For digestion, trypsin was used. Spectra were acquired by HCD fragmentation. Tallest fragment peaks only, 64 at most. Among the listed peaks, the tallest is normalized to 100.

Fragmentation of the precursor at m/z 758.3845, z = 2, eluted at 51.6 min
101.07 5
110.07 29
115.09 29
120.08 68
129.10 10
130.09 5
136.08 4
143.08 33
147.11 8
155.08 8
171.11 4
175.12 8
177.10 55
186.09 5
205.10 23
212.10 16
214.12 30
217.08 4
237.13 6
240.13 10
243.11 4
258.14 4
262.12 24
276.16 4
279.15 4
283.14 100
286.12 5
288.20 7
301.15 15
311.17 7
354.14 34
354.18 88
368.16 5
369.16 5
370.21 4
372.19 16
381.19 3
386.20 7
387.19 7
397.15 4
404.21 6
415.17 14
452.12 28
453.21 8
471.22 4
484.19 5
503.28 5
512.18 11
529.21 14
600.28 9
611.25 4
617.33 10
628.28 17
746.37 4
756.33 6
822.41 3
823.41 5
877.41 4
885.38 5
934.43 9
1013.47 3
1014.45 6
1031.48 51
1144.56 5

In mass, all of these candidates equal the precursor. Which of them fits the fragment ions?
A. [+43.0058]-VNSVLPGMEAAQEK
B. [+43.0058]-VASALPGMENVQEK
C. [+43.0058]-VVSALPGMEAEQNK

Select B ([+43.0058]-VASALPGMENVQEK).

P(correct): 0.99
Annotated peaks: {"101.07": "imm(Q)", "115.09": "a1", "129.10": "y1-H2O", "130.09": "y1-NH3", "143.08": "b1", "147.11": "y1", "155.08": "int. PG", "214.12": "b2", "258.14": "y2-H2O", "276.16": "y2", "283.14": "b3-H2O", "286.12": "int. PGM", "301.15": "b3", "354.18": "b4-H2O", "372.19": "b4", "386.20": "y3-H2O", "387.19": "y3-NH3", "404.21": "y3", "415.17": "int. PGME", "471.22": "int. ENVQ", "503.28": "y4", "529.21": "int. PGMEN", "617.33": "y5", "628.28": "int. PGMENV", "746.37": "y6", "877.41": "y7", "934.43": "y8", "1013.47": "b10", "1014.45": "y9-NH3", "1031.48": "y9", "1144.56": "y10"}